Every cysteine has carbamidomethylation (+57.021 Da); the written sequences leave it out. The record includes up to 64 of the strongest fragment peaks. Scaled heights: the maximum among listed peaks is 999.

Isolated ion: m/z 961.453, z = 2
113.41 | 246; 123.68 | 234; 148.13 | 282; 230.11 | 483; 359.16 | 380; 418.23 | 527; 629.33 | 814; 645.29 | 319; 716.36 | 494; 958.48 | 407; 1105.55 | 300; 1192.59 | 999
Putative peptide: TQEEEISFLESPNPSSK
P(correct): 0.99
Lower-ranked matches: none found
Modifications: none | Formula: C82H128N20O33 | Monoisotopic mass: 1920.8953 Da | Bonds covered: 8 of 16 | Source protein: Protein sel-1 homolog 1 (Sel1l, Q9Z2G6) | Protein positions: 82-98
Peak identities: 418.23 = y(4), 629.33 = y(6) +PN, 716.36 = y(7) +S, 958.48 = y(9) +LE, 1105.55 = y(10) +F, 1192.59 = y(11) +S, 230.11 = b(2) +TQ, 359.16 = b(3) +E

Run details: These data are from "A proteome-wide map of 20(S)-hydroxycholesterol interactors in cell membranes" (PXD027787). The material is from Mus musculus. Experimental condition: strain: NIH3T3; material: cell lysate; extract: biotinylated 20(S)-hydroxycholesterol probe pulldown. Enzyme: trypsin. Method used for fragmentation: HCD.